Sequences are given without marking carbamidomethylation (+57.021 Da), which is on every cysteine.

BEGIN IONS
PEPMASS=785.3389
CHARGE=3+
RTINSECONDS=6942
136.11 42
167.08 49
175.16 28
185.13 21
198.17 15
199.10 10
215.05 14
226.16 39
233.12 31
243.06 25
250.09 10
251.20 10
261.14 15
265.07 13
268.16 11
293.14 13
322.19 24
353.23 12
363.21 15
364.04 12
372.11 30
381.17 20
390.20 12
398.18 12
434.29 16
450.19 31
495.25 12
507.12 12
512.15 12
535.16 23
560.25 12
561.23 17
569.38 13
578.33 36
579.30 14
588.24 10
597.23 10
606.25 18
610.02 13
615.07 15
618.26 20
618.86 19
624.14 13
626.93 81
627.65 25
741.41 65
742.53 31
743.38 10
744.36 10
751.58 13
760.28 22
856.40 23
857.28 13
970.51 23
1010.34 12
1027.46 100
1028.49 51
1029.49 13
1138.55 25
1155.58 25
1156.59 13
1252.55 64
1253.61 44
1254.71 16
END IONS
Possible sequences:
#1 EMEYALS[+79.9663]PTPQGNDYQQFR (0.75)
#2 EMEYALSPT[+79.9663]PQGNDYQQFR (0.20)
Annotation, taking the likeliest candidate:
1027.46  y8
626.93  y10(2+)
741.41  y5
1252.55  y10
1028.49  y8+i
1253.61  y10+i
136.11  immonium Y
578.33  y4
450.19  y3
742.53  y5+i
233.12  a2
372.11  b3-H2O
175.16  y1
1155.58  y9
243.06  b2-H2O
1138.55  y9-NH3
322.19  y2
970.51  y7
856.40  y6
535.16  b4-H2O
606.25  b5-H2O
261.14  b2
579.30  y4+i
857.28  y6+i
569.38  y9-H2O(2+)
1156.59  y9+i
624.14  b5
390.20  b3

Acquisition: This sample is of Saccharomyces cerevisiae origin. The digest was prepared with trypsin. Spectra from Orbitrap Fusion Lumos. Fragment masses are of low resolution, good to about 0.5 m/z.